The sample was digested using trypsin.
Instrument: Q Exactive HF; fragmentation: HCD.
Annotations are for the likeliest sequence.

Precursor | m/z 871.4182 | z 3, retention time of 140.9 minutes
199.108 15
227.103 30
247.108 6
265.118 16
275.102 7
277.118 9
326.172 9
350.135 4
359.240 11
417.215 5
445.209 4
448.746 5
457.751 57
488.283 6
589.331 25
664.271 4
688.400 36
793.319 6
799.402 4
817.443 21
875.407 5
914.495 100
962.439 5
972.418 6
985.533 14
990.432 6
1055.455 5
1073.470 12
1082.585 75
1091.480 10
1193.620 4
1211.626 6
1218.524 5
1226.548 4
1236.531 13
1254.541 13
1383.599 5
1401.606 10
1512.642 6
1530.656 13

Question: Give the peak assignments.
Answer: EP-CO internal at 199.108, EP internal at 227.103, a2 at 265.118, b2-H2O at 275.102, FE internal at 277.118, PEV internal at 326.172, b3 at 350.135, y3 at 359.240, b4-H2O at 445.209, y8-H2O(2+) at 448.746, y8(2+) at 457.751, y4 at 488.283, y5 at 589.331, y6 at 688.400, y7 at 817.443, b7 at 875.407, y8 at 914.495, a8 at 962.439, b8-H2O at 972.418, y9 at 985.533, b8 at 990.432, b9-H2O at 1073.470, y10 at 1082.585, b9 at 1091.480, y11-H2O at 1193.620, y11 at 1211.626, a10 at 1226.548, b10-H2O at 1236.531, b10 at 1254.541, b11-H2O at 1383.599, b11 at 1401.606, b12-H2O at 1512.642, b12 at 1530.656

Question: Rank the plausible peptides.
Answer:
#1 EYGLQFHDTYFEPAPEVTEALR, confident, 99%

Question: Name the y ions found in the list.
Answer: y3, y4, y5, y6, y7, y8, y9, y10 and y11.

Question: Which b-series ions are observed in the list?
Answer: b3, b7, b8, b9, b10, b11 and b12.

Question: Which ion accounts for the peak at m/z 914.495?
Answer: The signal at m/z 914.495 corresponds to y8, namely the last 8 residues (PEVTEALR), charge 1+.

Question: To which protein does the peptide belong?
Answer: Cytochrome b-c1 complex subunit 7 (CELE_T02H6.11, Q9N5E4, Caenorhabditis elegans), residues 35 to 56.